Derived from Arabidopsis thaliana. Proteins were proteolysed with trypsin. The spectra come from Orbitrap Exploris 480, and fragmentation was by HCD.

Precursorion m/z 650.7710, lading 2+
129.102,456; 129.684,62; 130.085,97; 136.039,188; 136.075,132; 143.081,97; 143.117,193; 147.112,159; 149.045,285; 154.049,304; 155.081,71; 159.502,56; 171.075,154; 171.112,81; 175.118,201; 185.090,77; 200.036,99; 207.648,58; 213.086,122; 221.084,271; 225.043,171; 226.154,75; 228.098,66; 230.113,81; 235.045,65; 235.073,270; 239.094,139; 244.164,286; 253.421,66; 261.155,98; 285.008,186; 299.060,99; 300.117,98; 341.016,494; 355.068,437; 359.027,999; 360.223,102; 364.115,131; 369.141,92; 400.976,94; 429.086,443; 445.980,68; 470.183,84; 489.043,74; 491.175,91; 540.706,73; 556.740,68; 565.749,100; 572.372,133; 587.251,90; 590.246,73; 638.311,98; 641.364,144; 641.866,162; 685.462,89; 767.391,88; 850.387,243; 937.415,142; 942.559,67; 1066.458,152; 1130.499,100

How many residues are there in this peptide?
It contains 11 residues.

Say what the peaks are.
147.112	y1
261.155	y2
360.223	y3
638.311	y5
850.387	y7
937.415	y8
1066.458	y9
235.073	b2
364.115	b3
129.102	y1-H2O
130.085	y1-NH3
171.075	b2-CH4SO
300.117	b3-CH4SO
136.075	imm. Y

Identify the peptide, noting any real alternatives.
  SM[Oxidation]ESPDYDVNK (confidence 99%)

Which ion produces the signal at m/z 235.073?
m/z 235.073 is identified as b2, representing the first 2 residues (SM), charge 1+.

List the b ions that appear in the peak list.
b2 and b3.

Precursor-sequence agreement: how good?
The calculated m/z comes out at 650.7717, for an error of -1.1 ppm.

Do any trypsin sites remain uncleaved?
It has none.